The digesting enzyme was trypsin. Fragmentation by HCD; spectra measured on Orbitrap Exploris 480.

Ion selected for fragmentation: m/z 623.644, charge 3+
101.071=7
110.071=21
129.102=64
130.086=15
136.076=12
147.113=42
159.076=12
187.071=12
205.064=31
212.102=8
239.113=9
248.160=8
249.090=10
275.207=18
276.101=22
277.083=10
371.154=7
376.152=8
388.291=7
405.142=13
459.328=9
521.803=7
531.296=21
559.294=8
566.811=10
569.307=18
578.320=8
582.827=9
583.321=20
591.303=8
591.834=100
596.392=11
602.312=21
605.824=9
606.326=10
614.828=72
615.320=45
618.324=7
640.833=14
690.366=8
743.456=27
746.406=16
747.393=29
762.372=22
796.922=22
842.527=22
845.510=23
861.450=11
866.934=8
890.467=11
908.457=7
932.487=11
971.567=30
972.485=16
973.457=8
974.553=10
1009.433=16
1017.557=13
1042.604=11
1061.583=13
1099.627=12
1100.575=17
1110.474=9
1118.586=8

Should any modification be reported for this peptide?
Yes, it bears oxidation on M1.

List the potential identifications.
M(+15.99)EVNVYNIKGEDTGRK 0.99

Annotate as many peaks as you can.
129.102 [y1-H2O]; 130.086 [y1-NH3]; 136.076 [imm Y]; 147.113 [y1]; 249.090 [a2]; 277.083 [b2]; 376.152 [b3]; 559.294 [y10++]; 602.312 [precursor-CH4SO+++]; 640.833 [y11++]; 690.366 [y12++]; 747.393 [y13++]; 762.372 [y7]; 796.922 [y14++]; 861.450 [y15++]; 890.467 [y8]; 1100.575 [y10-NH3]
Likely co-fragmented peptide: M(+15.99)GAEVFHALKK, charge 2, m/z 623.83; its peaks: 205.064 [b2]; 275.207 [y2]; 276.101 [b3]; 388.291 [y3]; 405.142 [b4]; 459.328 [y4]; 743.456 [y6]; 842.527 [y7]; 971.567 [y8]; 1042.604 [y9]; 1099.627 [y10]